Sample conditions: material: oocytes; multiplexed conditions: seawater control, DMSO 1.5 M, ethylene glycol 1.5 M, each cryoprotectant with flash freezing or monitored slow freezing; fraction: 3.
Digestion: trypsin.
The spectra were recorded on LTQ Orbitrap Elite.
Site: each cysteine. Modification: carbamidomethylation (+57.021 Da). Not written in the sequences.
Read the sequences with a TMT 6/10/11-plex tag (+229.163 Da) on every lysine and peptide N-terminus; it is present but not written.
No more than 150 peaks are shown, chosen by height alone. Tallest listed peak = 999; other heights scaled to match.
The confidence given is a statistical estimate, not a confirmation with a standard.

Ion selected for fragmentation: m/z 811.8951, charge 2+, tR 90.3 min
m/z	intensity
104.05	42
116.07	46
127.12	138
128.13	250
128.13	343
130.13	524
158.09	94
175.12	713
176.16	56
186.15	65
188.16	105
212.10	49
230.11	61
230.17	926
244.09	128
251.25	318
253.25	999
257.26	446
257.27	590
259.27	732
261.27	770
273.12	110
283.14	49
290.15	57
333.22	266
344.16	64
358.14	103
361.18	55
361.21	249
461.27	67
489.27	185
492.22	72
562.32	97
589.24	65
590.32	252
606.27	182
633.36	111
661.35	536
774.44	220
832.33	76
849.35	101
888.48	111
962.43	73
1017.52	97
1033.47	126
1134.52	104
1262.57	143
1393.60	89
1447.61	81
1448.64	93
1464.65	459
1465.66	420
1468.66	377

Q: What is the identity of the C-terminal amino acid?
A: R, that is, arginine.

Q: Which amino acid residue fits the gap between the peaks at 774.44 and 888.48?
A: The spacing of 114.04 matches asparagine (N), whose residue mass is 114.04.

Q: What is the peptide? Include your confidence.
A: MQTAINENMADR
Confidence: 0.99
Other candidates: none

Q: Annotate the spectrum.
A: 104.05 immonium M, 127.12 tag reporter, 128.13 tag reporter, 128.13 tag reporter, 130.13 tag reporter, 158.09 y1-17, 175.12 y1, 230.17 intact tag, 273.12 y2-17, 290.15 y2, 333.22 a1, 344.16 y3-17, 358.14 int NEN, 361.18 y3, 361.21 b1, 461.27 a2, 489.27 b2, 492.22 y4, 562.32 a3, 589.24 y5-17, 590.32 b3, 606.27 y5, 633.36 a4, 661.35 b4, 774.44 b5, 832.33 y7-17, 849.35 y7, 888.48 b6, 962.43 y8, 1017.52 b7, 1033.47 y9, 1134.52 y10, 1262.57 y11

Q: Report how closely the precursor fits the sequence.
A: The theoretical m/z is 811.8950, which gives an error of +0.1 ppm.

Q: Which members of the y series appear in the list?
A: y1, y2, y3, y4, y5, y7, y8, y9, y10 and y11.